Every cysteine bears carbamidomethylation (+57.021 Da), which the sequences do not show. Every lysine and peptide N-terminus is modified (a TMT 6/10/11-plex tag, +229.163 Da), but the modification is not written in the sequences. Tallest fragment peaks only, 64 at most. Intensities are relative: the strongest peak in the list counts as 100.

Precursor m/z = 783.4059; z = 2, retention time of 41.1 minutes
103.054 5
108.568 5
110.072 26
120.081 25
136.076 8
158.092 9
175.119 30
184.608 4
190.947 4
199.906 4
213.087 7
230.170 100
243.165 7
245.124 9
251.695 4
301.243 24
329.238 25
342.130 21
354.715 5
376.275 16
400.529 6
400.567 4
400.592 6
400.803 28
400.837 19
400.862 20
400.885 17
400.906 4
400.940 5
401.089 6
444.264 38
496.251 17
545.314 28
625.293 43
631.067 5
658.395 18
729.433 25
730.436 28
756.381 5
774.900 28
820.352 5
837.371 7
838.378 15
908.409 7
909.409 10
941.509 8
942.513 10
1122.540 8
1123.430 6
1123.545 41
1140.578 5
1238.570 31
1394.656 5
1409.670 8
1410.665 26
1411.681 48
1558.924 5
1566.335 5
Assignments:
- 175.12: y1
- 496.25: y4
- 625.29: y5
- 837.37: y7
- 908.41: y8
- 1122.54: y10
- 329.24: b1
- 444.26: b2
- 545.31: b3
- 658.40: b4
- 729.43: b5
- 941.51: b7
- 158.09: y1-NH3
- 245.12: y2-NH3
- 820.35: y7-NH3
- 301.24: a1
- 342.13: internal-PDE
- 120.08: imm F
- 230.17: intact tag
Candidate: VDTIAPDESFSR
Estimated confidence: near certain
Molecular formula: C65[13C]4H109N16[15N]O24 | Precursor error: +2.3 ppm | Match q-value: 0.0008 | Source protein: Ephrin type-B receptor 3 (Ephb3, A6JS76) | Position in protein: 149-160 | Taxon: Rattus norvegicus

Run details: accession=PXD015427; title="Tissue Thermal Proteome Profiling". Taxon: Rattus norvegicus. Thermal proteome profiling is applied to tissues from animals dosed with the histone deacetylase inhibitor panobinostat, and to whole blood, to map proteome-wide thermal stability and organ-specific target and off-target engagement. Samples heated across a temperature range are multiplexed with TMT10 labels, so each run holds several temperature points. Digestion: trypsin. Measured on Q Exactive (HCD).